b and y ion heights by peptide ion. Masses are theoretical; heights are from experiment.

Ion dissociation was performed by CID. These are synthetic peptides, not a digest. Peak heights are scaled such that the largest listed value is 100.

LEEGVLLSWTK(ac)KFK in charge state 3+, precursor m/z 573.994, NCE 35
243.134 [9] (b2)
372.177 [1] (b3)
483.774 [1] (y7++)
596.858 [3] (y9++)
674.903 [15] (y11++)
739.424 [100] (y12++)
803.946 [20] (y13++)

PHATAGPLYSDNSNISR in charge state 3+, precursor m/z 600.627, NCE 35
175.119 [2] (y1)
235.119 [5] (b2)
262.151 [28] (y2)
306.156 [2] (b3)
316.661 [25] (b7++)
345.680 [2] (y6++)
373.203 [38] (b8++)
375.235 [11] (y3)
403.194 [2] (y7++)
407.204 [5] (b4)
446.710 [28] (y8++)
454.735 [81] (b9++)
478.241 [7] (b5)
489.278 [37] (y4)
498.251 [41] (b10++)
528.241 [44] (y9++)
535.262 [20] (b6)
555.764 [47] (b11++)
576.310 [32] (y5)
612.786 [14] (b12++)
632.315 [1] (b7)
633.310 [9] (y11++)
656.302 [20] (b13++)
661.820 [9] (y12++)
690.353 [38] (y6)
697.339 [4] (y13++)
713.323 [17] (b14++)
745.399 [100] (b8)
747.863 [2] (y14++)
769.865 [60] (b15++)
783.381 [2] (y15++)
805.380 [44] (y7)
813.381 [17] (b16++)
892.412 [77] (y8)
908.462 [33] (b9)
995.495 [4] (b10)
1055.475 [23] (y9)
1110.521 [2] (b11)
1168.559 [1] (y10)

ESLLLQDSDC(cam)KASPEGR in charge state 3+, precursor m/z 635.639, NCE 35
229.622 [1] (y4++)
232.140 [1] (y2)
273.138 [1] (y5++)
308.656 [2] (y6++)
330.166 [2] (b3)
372.704 [2] (y7++)
443.250 [3] (b4)
452.719 [8] (y8++)
458.236 [21] (y4)
510.232 [7] (y9++)
545.268 [9] (y5)
553.748 [9] (y10++)
556.334 [5] (b5)
611.262 [31] (y11++)
616.305 [6] (y6)
675.291 [93] (y12++)
680.824 [2] (b12++)
684.393 [2] (b6)
724.340 [6] (b13++)
731.833 [100] (y13++)
744.400 [2] (y7)
788.375 [31] (y14++)
799.420 [8] (b7)
837.388 [2] (b15++)
844.917 [12] (y15++)
1001.479 [1] (b9)

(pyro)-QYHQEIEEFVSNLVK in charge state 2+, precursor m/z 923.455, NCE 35
359.265 [3] (y3)
412.162 [30] (b3)
456.198 [2] (b7++)
473.308 [7] (y4)
520.720 [2] (b8++)
540.220 [48] (b4)
560.340 [38] (y5)
594.254 [6] (b9++)
643.788 [11] (b10++)
653.848 [1] (y11++)
659.409 [24] (y6)
669.263 [90] (b5)
687.304 [4] (b11++)
717.877 [2] (y12++)
744.326 [1] (b12++)
782.347 [65] (b6)
786.407 [55] (y13++)
800.868 [58] (b13++)
806.477 [41] (y7)
850.402 [3] (b14++)
867.938 [2] (y14++)
911.389 [25] (b7)
935.520 [29] (y8)
1040.432 [51] (b8)
1064.562 [100] (y9)
1177.646 [66] (y10)
1187.500 [46] (b9)
1286.569 [37] (b10)
1306.689 [59] (y11)
1373.601 [5] (b11)
1434.747 [32] (y12)
1487.644 [9] (b12)
1600.728 [14] (b13)
1699.796 [8] (b14)

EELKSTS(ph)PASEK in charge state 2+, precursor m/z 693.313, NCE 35
259.092 [5] (b2)
276.155 [5] (y2)
363.187 [16] (y3)
372.177 [8] (b3)
434.225 [3] (y4)
500.271 [5] (b4)
507.729 [10] (y9++)
531.277 [100] (y5)
555.739 [3] (b10++)
564.271 [53] (y10++)
587.304 [5] (b5)
620.261 [9] (b11++)
628.792 [4] (y11++)
698.276 [3] (y6)
799.323 [7] (y7)
855.350 [2] (b7)
886.355 [45] (y8)
1014.450 [9] (y9)
1023.439 [3] (b9)
1110.471 [1] (b10)
1127.534 [3] (y10)
1239.514 [4] (b11)

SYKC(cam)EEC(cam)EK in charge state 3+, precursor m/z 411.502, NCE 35
251.103 [9] (b2)
334.639 [3] (b5++)
399.160 [13] (b6++)
427.655 [1] (y6++)
436.186 [11] (y3)
491.702 [100] (y7++)
543.697 [1] (b8++)
565.229 [7] (y4)
573.234 [22] (y8++)
854.302 [2] (y6)

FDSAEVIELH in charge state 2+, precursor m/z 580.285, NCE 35
263.103 [38] (b2)
269.161 [12] (y2)
305.682 [1] (y5++)
350.135 [12] (b3)
370.203 [2] (y6++)
398.203 [48] (y3)
421.172 [9] (b4)
449.237 [10] (y8++)
506.751 [2] (y9++)
511.287 [100] (y4)
550.214 [30] (b5)
610.356 [76] (y5)
649.283 [36] (b6)
739.398 [80] (y6)
762.367 [35] (b7)
810.436 [24] (y7)
891.409 [8] (b8)
897.468 [95] (y8)
1004.494 [14] (b9)
1012.495 [8] (y9)

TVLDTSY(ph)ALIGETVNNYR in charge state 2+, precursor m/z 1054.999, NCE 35
338.182 [2] (y2)
429.234 [1] (b4)
452.225 [4] (y3)
566.268 [13] (y4)
617.314 [1] (b6)
665.337 [9] (y5)
766.384 [22] (y6)
860.344 [3] (b7)
895.427 [13] (y7)
898.399 [2] (y15++)
931.381 [5] (b8)
952.448 [100] (y8)
954.941 [10] (y16++)
1004.475 [1] (y17++)
1044.465 [6] (b9)
1065.532 [19] (y9)
1157.549 [24] (b10)
1178.616 [10] (y10)
1214.570 [4] (b11)
1249.654 [9] (y11)
1343.613 [8] (b12)
1444.661 [3] (b13)
1492.683 [2] (y12)
1543.729 [1] (b14)
1579.715 [2] (y13)
1657.772 [2] (b15)
1680.763 [2] (y14)
1771.815 [2] (b16)
1795.790 [1] (y15)
1934.878 [2] (b17)

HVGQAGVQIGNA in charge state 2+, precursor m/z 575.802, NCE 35
204.098 [11] (y2)
261.119 [25] (y3)
325.174 [2] (b7++)
374.203 [51] (y4)
389.204 [4] (b8++)
422.215 [12] (b4)
445.746 [32] (b9++)
474.257 [14] (b10++)
493.252 [14] (b5)
502.262 [56] (y5)
531.278 [100] (b11++)
550.273 [12] (b6)
601.330 [4] (y6)
649.342 [72] (b7)
658.352 [7] (y7)
729.389 [11] (y8)
777.400 [82] (b8)
890.484 [82] (b9)
947.506 [28] (b10)

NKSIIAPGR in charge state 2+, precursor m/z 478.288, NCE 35
175.119 [2] (y1)
243.145 [23] (b2)
313.703 [4] (y6++)
329.193 [12] (y3)
330.177 [14] (b3)
357.219 [1] (y7++)
391.232 [2] (b8++)
400.230 [29] (y4)
421.266 [7] (y8++)
443.261 [20] (b4)
513.314 [47] (y5)
556.345 [13] (b5)
626.398 [40] (y6)
627.382 [19] (b6)
713.430 [100] (y7)
781.457 [1] (b8)

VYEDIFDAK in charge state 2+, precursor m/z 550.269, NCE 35
218.150 [5] (y2)
263.139 [29] (b2)
333.177 [6] (y3)
392.182 [6] (b3)
480.245 [13] (y4)
500.735 [5] (y8++)
507.209 [5] (b4)
593.329 [6] (y5)
620.293 [8] (b5)
708.356 [23] (y6)
767.361 [4] (b6)
837.399 [100] (y7)
882.388 [5] (b7)
953.425 [2] (b8)
1000.462 [9] (y8)

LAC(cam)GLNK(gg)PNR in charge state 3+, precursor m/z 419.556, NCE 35
175.119 [2] (y1)
185.128 [12] (b2)
193.611 [3] (y3++)
289.162 [2] (y2)
314.680 [7] (y4++)
345.159 [5] (b3)
371.701 [7] (y5++)
386.215 [42] (y3)
402.181 [5] (b4)
428.243 [2] (y6++)
436.226 [6] (b7++)
456.754 [9] (y7++)
484.753 [1] (b8++)
515.265 [5] (b5)
536.769 [100] (y8++)
541.774 [1] (b9++)
572.288 [27] (y9++)
628.353 [2] (y4)
629.308 [2] (b6)
742.395 [2] (y5)
871.445 [1] (b7)